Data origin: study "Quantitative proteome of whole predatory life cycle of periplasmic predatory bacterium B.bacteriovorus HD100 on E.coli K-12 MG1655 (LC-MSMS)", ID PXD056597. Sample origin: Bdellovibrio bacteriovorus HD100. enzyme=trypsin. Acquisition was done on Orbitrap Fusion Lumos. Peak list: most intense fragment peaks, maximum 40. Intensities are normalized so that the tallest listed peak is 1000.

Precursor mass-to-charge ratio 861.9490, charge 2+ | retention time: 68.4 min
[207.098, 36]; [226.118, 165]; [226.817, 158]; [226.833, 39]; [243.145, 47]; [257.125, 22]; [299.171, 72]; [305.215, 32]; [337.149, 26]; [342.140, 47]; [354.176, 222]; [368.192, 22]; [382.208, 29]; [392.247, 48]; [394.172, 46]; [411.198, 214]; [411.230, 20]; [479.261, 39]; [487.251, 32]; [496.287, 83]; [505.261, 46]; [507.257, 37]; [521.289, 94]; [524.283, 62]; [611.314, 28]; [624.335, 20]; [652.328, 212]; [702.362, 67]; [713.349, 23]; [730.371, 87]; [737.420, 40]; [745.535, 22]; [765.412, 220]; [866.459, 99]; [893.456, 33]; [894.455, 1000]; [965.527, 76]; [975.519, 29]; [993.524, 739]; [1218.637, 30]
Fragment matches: 207.098: y2 +ST, 505.261: y5 +QGI, 730.371: y7 +PQ, 392.247: b1 +[TMTpro]-S, 521.289: b2 +E, 652.328: b3 +M, 765.412: b4 +L, 894.455: b5 +E, 993.524: b6 +V, 1218.637: b8 +PQ, 487.251: y5-H2O, 713.349: y7-NH3, 975.519: b6-H2O, 624.335: a3, 737.420: a4, 866.459: a5, 965.527: a6, 226.118: int. PQ, 257.125: int. QQ, 299.171: int. QGI, 354.176: int. PQQ, 411.198: int. PQQG, 524.283: int. PQQGI, 611.314: int. PQQGIS, 305.215: intact tag
Shortlist:
1. [TMTpro]-SEMLEVPQQGIST - almost certain, 99%
PTMs: a TMTpro tag on the N-terminus; Theoretical neutral mass: 1721.8830 Da; Mass error: +0.2 ppm; Cleavages seen: 8 of 12; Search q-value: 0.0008; Source protein: Sensory/regulatory protein RpfC (Bd3430, Q6MHV5); Taxon: Bdellovibrio bacteriovorus; Observed mass: 1721.883 Da